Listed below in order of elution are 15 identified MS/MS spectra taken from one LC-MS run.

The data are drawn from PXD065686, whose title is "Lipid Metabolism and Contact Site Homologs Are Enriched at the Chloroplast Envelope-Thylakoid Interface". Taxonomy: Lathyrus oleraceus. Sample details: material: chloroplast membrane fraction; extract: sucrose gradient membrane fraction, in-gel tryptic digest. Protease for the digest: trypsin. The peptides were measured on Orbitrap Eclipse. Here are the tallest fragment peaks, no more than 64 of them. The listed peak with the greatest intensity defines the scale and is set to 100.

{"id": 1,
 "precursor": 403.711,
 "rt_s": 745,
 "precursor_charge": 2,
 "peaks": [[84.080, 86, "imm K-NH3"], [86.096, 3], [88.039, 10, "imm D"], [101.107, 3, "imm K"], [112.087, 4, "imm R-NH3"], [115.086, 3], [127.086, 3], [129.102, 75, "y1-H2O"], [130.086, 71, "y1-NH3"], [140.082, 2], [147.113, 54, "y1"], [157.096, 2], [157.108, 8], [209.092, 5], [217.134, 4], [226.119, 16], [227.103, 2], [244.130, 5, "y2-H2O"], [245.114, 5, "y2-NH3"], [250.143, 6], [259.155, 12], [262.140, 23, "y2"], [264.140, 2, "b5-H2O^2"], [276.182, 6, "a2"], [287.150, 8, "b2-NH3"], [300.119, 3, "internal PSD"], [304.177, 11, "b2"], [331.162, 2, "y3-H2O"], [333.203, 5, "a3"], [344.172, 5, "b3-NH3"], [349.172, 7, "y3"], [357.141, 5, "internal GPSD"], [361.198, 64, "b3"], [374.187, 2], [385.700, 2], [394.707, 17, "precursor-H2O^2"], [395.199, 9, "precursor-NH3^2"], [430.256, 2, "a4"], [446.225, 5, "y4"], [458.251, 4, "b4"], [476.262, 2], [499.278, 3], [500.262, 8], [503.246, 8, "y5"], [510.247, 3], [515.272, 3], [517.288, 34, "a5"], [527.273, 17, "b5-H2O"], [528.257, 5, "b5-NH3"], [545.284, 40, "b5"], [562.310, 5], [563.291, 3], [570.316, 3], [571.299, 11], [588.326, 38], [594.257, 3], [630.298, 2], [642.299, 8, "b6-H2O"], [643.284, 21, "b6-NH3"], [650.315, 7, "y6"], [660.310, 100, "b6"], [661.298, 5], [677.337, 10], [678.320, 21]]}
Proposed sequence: RFGPSDK
ID confidence: 0.99
Mods: none; Share of listed intensity explained: 79%; Bonds covered: 6 of 6

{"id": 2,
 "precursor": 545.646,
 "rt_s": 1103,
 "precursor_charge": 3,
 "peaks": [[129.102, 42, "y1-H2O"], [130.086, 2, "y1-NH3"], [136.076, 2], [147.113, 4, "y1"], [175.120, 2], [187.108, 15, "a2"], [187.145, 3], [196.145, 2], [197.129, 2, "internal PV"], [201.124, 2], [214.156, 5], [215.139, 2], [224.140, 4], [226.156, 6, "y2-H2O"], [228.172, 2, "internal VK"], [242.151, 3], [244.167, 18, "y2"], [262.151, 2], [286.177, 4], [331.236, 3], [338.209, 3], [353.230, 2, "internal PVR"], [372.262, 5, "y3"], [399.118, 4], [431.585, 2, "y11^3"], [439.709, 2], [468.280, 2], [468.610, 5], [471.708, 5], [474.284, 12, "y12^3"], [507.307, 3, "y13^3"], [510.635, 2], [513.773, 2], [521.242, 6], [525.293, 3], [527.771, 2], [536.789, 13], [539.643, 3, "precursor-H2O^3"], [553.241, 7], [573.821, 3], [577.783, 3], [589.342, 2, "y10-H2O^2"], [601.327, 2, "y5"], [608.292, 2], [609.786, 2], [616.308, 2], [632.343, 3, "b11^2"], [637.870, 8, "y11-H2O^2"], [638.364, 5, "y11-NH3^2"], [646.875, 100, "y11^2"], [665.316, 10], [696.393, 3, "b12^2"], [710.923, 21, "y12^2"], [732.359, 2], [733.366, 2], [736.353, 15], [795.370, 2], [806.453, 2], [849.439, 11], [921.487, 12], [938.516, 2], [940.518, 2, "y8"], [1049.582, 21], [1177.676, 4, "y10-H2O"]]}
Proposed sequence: DVKPVRPEINDKPK
ID confidence: 0.99
Mods: none; Share of listed intensity explained: 60%; Bonds covered: 8 of 13

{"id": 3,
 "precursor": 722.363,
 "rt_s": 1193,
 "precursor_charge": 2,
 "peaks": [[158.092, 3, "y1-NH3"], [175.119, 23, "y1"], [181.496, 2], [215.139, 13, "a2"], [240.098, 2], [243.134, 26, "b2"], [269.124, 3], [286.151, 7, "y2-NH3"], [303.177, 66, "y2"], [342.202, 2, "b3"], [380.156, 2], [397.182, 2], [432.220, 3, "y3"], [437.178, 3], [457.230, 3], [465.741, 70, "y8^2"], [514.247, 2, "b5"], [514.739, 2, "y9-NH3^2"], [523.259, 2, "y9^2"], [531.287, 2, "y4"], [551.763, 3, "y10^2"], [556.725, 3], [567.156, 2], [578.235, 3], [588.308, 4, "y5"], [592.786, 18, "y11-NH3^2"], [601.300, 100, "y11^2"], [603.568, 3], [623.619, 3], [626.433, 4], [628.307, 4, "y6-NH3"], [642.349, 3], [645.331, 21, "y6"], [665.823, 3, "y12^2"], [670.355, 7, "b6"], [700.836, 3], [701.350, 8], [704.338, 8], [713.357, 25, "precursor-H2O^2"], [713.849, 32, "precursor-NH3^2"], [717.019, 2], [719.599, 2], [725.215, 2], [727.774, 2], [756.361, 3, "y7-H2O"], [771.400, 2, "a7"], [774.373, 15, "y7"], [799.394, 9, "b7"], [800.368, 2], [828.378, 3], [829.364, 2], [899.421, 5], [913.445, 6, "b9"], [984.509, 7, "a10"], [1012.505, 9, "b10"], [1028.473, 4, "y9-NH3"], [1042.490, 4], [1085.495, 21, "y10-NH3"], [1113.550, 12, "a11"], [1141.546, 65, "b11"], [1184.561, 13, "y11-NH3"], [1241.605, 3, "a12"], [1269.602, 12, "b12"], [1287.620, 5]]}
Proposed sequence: LEVGDREGGVEQR
ID confidence: 0.99
Mods: none; Share of listed intensity explained: 88%; Bonds covered: 12 of 12

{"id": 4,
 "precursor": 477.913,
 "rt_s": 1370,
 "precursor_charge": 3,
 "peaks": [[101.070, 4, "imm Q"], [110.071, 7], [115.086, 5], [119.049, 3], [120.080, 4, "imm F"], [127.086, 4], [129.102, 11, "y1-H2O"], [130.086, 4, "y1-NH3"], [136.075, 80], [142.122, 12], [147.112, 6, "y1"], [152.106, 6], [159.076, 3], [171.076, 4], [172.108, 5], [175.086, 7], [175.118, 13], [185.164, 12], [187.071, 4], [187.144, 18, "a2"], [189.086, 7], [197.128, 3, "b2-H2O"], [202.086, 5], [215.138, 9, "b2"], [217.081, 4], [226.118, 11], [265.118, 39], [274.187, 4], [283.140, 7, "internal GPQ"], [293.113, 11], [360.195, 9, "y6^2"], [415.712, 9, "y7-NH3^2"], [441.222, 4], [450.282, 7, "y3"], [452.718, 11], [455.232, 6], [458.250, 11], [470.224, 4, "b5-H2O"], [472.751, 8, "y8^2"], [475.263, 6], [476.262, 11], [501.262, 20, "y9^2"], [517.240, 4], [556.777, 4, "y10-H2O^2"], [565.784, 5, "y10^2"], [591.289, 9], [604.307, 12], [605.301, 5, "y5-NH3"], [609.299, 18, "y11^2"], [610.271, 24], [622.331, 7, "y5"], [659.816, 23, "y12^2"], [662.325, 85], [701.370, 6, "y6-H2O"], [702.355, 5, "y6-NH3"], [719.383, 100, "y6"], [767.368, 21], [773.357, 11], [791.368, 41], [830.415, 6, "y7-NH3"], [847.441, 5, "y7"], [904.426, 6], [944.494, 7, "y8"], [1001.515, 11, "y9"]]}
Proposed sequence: LTSEGPQPGDRFK
ID confidence: 0.99
Mods: none; Share of listed intensity explained: 39%; Bonds covered: 10 of 12

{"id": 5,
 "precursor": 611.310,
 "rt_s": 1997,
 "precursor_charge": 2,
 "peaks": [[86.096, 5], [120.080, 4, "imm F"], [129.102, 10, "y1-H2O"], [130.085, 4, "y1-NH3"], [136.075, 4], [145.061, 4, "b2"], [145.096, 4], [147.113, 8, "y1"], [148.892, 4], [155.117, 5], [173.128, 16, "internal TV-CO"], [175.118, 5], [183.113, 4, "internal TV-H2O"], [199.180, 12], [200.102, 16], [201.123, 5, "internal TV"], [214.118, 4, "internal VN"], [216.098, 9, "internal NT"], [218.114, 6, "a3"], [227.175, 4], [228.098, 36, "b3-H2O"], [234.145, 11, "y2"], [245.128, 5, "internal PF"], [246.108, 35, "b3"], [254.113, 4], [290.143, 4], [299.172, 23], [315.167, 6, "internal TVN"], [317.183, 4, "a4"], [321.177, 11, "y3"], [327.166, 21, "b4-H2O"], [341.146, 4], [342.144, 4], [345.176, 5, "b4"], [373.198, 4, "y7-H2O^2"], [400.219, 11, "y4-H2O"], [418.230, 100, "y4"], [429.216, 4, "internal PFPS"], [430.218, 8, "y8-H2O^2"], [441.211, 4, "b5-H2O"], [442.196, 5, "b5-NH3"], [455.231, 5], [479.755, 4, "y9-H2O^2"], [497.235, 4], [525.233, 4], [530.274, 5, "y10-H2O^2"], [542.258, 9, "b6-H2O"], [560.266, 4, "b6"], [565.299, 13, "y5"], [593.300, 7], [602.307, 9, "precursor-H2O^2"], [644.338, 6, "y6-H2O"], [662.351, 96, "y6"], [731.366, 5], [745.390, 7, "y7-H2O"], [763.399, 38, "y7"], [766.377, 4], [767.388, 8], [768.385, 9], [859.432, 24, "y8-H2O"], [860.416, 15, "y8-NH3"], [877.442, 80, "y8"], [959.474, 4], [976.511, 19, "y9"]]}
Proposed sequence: SGTVNTPFPSSK
ID confidence: 0.99
Mods: none; Share of listed intensity explained: 82%; Bonds covered: 10 of 11

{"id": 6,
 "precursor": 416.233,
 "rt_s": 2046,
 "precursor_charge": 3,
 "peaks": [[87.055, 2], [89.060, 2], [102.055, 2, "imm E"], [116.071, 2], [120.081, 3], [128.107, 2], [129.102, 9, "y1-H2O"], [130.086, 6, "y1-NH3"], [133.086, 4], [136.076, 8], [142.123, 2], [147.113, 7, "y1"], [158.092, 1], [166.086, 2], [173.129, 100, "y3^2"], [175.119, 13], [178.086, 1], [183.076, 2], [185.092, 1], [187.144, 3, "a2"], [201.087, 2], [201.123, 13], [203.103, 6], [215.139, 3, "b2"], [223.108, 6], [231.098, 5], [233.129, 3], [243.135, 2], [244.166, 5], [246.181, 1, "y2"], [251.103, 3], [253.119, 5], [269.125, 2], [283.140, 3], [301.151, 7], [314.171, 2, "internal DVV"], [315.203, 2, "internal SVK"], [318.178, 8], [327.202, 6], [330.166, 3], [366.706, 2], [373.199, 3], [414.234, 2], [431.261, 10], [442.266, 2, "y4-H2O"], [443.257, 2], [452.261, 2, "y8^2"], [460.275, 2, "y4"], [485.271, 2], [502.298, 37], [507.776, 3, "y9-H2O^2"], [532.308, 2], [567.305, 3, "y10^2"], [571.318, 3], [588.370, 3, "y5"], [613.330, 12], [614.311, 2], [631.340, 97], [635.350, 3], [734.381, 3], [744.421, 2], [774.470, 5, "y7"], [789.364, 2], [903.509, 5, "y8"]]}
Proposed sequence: LTEESVKDVVK
ID confidence: 0.99
Mods: none; Share of listed intensity explained: 34%; Bonds covered: 9 of 10

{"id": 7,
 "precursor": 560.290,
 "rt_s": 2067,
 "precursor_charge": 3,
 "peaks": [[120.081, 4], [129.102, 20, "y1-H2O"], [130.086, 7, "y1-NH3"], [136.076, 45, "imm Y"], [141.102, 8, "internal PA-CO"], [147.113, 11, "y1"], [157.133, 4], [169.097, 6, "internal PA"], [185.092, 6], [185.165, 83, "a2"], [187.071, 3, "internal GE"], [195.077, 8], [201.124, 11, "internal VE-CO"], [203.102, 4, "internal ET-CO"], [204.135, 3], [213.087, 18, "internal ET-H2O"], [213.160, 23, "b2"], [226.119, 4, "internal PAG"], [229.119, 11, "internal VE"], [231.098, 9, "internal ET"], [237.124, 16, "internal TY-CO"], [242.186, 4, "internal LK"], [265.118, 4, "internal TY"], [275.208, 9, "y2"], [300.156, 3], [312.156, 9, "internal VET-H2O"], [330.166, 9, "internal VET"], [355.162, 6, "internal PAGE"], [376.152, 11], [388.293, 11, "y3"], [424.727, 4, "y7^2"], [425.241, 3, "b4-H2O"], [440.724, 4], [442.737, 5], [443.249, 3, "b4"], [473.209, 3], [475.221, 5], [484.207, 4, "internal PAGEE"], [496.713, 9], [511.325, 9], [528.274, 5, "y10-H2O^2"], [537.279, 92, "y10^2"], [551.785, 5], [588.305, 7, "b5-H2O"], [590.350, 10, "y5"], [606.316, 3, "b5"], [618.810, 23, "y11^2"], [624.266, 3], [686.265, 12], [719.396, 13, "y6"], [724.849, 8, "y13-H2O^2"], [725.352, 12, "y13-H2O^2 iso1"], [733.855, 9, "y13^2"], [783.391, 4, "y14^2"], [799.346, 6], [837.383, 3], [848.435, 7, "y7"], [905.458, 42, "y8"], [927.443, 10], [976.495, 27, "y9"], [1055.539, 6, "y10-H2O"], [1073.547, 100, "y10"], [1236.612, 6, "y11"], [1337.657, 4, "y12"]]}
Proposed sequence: IVETYPAGEESDLKK
ID confidence: 0.99
Mods: none; Share of listed intensity explained: 87%; Bonds covered: 13 of 14

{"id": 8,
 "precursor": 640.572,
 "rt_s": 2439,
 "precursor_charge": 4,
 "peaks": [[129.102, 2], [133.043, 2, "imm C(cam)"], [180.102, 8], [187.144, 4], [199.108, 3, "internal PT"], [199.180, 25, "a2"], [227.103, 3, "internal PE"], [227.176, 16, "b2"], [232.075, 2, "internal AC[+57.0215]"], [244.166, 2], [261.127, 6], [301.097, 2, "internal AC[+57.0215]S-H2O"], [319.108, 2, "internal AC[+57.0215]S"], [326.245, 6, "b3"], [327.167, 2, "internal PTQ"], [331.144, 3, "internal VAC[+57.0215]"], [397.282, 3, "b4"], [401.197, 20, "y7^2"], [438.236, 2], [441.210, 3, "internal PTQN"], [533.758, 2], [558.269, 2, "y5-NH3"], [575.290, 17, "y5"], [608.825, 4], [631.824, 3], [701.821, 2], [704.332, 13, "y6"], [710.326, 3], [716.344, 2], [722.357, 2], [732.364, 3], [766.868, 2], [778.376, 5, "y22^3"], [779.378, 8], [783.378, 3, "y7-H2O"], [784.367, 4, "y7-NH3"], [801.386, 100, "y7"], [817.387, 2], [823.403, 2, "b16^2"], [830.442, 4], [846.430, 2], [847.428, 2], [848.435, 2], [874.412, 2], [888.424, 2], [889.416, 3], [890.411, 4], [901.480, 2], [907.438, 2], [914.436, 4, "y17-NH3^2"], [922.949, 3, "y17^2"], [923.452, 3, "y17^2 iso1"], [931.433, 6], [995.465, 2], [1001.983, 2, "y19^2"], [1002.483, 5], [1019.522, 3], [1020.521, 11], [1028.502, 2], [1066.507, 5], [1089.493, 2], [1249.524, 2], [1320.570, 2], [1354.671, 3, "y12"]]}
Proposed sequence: IIVAC[+57.0215]SAGGTM[+15.9949]KPTQNLPEGQQSR
ID confidence: 0.90
Mods: carbamidomethylation on C5 and oxidation on M11; Share of listed intensity explained: 67%; Bonds covered: 10 of 23

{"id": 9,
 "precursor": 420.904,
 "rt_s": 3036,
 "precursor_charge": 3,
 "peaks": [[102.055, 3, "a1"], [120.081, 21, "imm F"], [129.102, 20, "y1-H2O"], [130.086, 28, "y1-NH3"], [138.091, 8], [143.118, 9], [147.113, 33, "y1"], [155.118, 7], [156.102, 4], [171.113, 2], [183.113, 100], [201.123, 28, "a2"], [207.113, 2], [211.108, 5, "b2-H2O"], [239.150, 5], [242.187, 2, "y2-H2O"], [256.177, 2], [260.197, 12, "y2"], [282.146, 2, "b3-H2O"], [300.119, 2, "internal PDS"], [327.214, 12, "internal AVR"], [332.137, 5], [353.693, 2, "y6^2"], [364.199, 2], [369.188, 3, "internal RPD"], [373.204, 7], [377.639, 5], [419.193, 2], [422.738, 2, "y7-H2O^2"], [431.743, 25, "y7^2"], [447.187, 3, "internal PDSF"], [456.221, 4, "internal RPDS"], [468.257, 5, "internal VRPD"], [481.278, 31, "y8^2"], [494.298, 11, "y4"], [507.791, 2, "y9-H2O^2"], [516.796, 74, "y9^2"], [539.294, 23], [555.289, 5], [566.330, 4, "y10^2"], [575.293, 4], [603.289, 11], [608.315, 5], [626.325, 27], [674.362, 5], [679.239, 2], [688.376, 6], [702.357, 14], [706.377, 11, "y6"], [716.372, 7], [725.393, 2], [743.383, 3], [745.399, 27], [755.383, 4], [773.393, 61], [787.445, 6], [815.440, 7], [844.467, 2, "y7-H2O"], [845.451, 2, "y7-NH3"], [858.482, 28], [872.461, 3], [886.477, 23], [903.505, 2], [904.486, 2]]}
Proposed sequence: EVAVRPDSFIK
ID confidence: 0.99
Mods: none; Share of listed intensity explained: 44%; Bonds covered: 8 of 10

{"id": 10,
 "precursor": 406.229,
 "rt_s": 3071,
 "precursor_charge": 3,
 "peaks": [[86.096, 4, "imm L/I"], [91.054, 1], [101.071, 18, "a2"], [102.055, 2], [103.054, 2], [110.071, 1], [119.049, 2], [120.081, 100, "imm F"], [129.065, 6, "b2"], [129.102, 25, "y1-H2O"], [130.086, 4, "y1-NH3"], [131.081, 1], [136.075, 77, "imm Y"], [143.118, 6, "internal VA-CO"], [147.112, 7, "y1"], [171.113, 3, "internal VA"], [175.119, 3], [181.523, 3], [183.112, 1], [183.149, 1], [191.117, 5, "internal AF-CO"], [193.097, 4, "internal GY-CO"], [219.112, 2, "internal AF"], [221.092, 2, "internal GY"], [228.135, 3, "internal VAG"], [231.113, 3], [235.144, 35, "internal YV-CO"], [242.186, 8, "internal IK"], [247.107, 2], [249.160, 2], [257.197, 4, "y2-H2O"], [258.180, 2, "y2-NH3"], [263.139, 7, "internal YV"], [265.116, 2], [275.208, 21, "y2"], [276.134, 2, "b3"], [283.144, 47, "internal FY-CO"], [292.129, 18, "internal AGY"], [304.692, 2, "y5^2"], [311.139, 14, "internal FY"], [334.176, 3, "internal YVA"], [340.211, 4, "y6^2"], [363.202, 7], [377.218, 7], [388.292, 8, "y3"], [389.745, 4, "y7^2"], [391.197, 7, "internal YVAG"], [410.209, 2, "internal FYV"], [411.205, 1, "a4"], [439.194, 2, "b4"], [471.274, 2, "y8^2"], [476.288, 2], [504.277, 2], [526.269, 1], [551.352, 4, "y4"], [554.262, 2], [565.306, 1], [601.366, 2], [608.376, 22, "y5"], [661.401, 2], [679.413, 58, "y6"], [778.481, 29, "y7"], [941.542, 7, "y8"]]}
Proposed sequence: GAFYVAGYIKK
ID confidence: 0.99
Mods: none; Share of listed intensity explained: 92%; Bonds covered: 9 of 10

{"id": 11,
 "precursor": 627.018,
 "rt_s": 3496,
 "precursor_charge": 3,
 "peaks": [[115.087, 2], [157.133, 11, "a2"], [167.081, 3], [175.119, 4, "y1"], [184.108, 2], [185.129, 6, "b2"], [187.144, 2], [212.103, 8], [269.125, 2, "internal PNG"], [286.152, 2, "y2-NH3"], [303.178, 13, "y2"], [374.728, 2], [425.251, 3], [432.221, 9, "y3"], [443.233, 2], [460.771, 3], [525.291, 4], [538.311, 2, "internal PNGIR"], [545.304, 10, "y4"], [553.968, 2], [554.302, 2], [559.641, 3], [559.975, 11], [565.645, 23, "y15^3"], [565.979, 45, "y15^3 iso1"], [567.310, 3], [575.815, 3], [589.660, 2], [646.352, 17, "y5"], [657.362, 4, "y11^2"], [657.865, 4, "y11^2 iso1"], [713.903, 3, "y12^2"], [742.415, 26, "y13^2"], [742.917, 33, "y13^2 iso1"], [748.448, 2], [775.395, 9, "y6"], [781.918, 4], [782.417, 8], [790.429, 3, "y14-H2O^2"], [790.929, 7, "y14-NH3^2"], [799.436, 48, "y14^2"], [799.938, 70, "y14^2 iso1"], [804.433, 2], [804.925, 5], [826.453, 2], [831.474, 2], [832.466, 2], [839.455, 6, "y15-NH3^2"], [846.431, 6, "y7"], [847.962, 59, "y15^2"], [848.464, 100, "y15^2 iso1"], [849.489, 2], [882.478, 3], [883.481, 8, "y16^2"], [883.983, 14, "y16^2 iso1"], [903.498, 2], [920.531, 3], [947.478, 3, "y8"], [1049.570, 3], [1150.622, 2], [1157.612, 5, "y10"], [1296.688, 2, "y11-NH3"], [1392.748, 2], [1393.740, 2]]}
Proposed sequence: IAPNGIRPLTAETIEQR
ID confidence: 0.99
Mods: none; Share of listed intensity explained: 85%; Bonds covered: 15 of 16

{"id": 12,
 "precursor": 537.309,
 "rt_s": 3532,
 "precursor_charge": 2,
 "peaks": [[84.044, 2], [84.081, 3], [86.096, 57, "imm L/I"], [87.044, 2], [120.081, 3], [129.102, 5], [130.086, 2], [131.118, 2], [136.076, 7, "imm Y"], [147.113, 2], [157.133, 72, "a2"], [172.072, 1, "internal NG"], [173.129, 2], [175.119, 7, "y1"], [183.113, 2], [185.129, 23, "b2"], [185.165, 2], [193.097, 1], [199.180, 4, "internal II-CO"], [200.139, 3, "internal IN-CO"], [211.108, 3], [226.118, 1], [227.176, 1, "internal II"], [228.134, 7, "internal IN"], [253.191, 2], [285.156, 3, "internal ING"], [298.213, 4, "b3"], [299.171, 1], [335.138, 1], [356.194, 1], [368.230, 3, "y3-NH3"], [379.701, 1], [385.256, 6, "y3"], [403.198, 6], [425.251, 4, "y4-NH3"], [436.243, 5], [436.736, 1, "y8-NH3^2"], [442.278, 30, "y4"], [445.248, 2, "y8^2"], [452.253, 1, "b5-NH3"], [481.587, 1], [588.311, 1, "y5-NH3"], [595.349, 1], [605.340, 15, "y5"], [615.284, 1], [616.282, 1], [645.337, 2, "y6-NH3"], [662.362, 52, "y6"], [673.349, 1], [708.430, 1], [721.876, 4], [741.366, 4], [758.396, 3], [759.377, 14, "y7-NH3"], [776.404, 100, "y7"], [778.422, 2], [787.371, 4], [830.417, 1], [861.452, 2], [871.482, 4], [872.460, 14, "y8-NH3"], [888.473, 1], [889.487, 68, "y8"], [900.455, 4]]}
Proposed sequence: AIINGYGPLR
ID confidence: 0.99
Mods: none; Share of listed intensity explained: 85%; Bonds covered: 7 of 9

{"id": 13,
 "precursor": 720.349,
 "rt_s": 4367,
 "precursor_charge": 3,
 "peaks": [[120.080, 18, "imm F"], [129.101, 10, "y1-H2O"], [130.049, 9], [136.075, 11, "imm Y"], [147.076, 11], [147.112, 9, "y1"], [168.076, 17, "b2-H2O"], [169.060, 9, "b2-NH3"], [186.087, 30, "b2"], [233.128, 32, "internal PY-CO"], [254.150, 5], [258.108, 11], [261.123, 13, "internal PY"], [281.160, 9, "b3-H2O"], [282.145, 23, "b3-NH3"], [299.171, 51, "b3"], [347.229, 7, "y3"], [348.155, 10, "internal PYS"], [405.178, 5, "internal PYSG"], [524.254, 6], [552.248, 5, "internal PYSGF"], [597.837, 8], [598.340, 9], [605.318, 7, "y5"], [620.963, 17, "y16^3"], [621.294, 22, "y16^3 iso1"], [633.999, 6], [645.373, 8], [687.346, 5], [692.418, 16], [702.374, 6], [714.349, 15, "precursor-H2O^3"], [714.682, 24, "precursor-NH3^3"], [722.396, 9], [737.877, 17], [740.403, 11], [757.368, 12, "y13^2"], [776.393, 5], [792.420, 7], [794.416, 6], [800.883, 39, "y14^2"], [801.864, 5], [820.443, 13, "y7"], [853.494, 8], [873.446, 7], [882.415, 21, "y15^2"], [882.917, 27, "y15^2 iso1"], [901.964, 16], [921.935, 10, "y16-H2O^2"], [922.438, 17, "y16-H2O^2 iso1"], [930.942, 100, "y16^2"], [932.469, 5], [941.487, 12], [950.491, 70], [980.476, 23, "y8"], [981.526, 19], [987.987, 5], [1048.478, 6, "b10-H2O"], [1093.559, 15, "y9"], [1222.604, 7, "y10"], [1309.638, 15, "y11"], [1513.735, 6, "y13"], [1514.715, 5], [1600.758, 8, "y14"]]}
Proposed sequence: QGIPYSGFSELC[+57.0215]SKEESLK
ID confidence: 0.99
Mods: carbamidomethylation on C12; Share of listed intensity explained: 68%; Bonds covered: 13 of 18

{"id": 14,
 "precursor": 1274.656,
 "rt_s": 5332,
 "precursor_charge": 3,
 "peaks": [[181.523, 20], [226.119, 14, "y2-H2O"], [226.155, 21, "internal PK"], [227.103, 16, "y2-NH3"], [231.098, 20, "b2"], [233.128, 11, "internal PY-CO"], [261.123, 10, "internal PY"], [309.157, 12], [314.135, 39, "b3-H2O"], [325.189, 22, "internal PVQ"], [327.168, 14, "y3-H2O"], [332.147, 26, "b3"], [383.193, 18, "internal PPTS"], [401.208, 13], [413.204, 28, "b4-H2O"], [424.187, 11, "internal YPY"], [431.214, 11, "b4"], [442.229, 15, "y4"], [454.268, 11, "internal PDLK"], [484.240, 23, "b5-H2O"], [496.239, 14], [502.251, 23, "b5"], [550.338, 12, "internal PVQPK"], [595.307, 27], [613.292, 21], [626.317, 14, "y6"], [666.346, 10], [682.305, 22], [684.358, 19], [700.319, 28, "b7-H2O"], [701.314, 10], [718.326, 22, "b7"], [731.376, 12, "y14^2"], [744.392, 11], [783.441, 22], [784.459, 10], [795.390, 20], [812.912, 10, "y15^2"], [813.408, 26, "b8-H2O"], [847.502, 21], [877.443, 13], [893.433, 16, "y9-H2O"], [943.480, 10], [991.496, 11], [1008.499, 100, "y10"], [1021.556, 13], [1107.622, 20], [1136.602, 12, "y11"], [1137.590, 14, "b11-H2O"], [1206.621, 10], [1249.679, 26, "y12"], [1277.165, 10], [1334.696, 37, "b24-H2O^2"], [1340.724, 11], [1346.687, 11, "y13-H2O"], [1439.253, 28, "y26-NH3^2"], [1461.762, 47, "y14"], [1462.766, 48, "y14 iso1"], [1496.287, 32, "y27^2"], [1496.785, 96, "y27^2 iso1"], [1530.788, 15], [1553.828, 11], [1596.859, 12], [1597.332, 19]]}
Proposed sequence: TETVAESIPVQPKPLSPYPYYPDLKPPTSPSPTQP
ID confidence: 0.90
Mods: none; Share of listed intensity explained: 69%; Bonds covered: 13 of 34

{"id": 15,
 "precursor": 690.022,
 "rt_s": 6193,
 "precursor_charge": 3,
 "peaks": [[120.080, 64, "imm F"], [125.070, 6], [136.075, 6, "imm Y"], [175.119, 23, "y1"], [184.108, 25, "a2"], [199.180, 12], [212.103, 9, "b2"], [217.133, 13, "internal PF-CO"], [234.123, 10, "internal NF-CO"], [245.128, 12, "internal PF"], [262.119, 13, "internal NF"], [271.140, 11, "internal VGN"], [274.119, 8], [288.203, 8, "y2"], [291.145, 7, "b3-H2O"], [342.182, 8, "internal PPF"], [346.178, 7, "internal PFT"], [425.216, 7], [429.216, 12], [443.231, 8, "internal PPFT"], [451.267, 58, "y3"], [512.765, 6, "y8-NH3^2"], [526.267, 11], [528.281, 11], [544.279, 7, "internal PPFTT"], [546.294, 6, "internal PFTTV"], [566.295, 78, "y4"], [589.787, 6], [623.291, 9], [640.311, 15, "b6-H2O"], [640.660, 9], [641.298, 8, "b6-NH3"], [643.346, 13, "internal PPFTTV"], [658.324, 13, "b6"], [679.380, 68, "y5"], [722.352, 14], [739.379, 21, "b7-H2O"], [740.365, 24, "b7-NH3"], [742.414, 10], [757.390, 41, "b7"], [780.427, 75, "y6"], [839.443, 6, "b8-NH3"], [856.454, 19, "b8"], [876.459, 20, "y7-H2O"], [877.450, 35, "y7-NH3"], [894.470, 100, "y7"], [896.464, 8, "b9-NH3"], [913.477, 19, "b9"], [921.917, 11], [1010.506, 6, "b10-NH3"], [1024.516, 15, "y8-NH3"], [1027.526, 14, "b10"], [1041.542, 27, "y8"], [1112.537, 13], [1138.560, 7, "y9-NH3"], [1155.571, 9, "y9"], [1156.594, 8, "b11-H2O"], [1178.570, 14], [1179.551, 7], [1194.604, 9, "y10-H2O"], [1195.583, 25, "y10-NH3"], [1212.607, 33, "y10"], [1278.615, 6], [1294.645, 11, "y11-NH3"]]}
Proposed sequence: NPPFTTVVGNFNTLDYLR
ID confidence: 0.99
Mods: none; Share of listed intensity explained: 86%; Bonds covered: 13 of 17